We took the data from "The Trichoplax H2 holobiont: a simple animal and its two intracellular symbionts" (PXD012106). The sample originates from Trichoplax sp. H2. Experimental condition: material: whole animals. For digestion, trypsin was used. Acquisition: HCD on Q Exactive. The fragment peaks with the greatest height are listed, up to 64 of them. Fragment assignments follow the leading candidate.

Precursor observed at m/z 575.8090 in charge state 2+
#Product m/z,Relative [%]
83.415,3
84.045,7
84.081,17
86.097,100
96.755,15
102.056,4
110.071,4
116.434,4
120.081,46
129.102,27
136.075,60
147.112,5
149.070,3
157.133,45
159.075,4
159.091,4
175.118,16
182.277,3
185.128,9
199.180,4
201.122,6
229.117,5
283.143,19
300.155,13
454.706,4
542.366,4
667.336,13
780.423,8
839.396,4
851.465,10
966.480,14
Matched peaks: 175.118: y1; 667.336: y5; 780.423: y6; 851.465: y7; 966.480: y8; 185.128: b2; 300.155: b3; 157.133: a2; 201.122: internal LS; 229.117: internal LD; 84.045: imm E-H2O; 86.097: imm L/I; 102.056: imm E; 136.075: imm Y
Possible identities:
1) ALDALSEIYR | 99%
Mods: none; Chemical formula: C51H83N13O17; Theoretical neutral mass: 1149.6030 Da; Mass error: +0.4 ppm; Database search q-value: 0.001